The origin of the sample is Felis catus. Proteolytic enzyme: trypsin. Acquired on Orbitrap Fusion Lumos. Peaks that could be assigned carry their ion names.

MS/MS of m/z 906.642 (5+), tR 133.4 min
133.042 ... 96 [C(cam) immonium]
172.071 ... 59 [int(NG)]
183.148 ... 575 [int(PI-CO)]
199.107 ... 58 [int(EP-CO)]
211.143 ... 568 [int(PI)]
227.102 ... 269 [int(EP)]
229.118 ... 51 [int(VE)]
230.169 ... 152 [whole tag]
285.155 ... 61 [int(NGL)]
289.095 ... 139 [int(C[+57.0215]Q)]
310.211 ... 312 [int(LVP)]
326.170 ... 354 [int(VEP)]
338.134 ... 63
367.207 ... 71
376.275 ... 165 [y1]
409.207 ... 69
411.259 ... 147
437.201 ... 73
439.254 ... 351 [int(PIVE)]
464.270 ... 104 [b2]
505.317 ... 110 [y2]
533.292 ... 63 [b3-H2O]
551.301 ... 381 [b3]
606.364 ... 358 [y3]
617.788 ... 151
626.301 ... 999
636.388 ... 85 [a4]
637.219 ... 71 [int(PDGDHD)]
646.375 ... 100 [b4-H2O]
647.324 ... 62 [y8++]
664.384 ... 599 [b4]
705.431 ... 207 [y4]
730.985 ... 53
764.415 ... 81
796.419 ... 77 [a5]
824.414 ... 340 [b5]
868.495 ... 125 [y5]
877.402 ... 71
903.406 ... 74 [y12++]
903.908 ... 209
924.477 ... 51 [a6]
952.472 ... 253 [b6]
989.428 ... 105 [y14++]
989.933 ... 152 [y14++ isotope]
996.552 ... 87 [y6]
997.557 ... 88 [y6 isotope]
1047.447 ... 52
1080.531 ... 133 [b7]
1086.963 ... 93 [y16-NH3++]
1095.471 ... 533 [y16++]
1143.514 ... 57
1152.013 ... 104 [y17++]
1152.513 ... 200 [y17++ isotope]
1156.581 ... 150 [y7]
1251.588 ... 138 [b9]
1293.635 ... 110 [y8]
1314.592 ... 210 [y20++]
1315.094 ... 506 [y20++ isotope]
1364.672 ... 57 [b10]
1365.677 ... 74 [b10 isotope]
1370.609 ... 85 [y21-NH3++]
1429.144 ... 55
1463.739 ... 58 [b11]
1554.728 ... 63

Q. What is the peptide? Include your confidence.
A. [+229.1629]-YASIC[+57.0215]QQNGLVPIVEPEVLPDGDHDMEHC[+57.0215]QYVTEK[+229.1629]
Est. probability: 99%

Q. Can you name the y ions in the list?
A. y1, y2, y3, y4, y5, y6, y7, y8, y12, y14, y16, y17 and y20.

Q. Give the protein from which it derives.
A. Fructose-bisphosphate aldolase (ALDOB, A0ABI7WN22), residues 202 to 236.